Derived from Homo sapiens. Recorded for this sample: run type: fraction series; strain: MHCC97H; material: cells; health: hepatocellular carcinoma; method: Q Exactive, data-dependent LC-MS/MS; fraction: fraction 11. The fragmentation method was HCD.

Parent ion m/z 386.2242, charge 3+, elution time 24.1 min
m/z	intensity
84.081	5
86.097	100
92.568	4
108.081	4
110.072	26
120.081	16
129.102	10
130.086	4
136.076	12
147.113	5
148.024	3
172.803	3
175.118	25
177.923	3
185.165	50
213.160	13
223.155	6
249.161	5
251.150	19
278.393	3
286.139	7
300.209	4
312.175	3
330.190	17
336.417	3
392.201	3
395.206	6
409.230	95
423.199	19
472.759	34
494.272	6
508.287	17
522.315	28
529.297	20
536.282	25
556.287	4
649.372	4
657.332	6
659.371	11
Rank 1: VLGDLHIPHR
P(correct): 99%
Modifications: none; Mass error: -0.4 ppm; Share of listed intensity explained: 76%; Bond coverage: 7 of 9; Protein: Vacuolar protein sorting-associated protein 29 (VPS29, Q9UBQ0); Location: 5-14; Protein's organism: Homo sapiens; Precursor neutral mass: 1155.651 Da
Fragment ions:
84.081	5	?
86.097	100	imm(L/I)
92.568	4	?
108.081	4	?
110.072	26	imm(H)
120.081	16	?
129.102	10	?
130.086	4	?
136.076	12	?
147.113	5	?
148.024	3	?
172.803	3	?
175.118	25	y_1
177.923	3	?
185.165	50	a_2
213.160	13	b_2
223.155	6	int. LH-CO
249.161	5	?
251.150	19	int. LH
278.393	3	?
286.139	7	int. LGD
300.209	4	?
312.175	3	y_2
330.190	17	y_5^2+
336.417	3	?
392.201	3	y_3-NH3
395.206	6	?
409.230	95	y_3
423.199	19	int. GDLH
472.759	34	y_8^2+
494.272	6	?
508.287	17	?
522.315	28	y_4
529.297	20	y_9^2+
536.282	25	?
556.287	4	?
649.372	4	?
657.332	6	?
659.371	11	y_5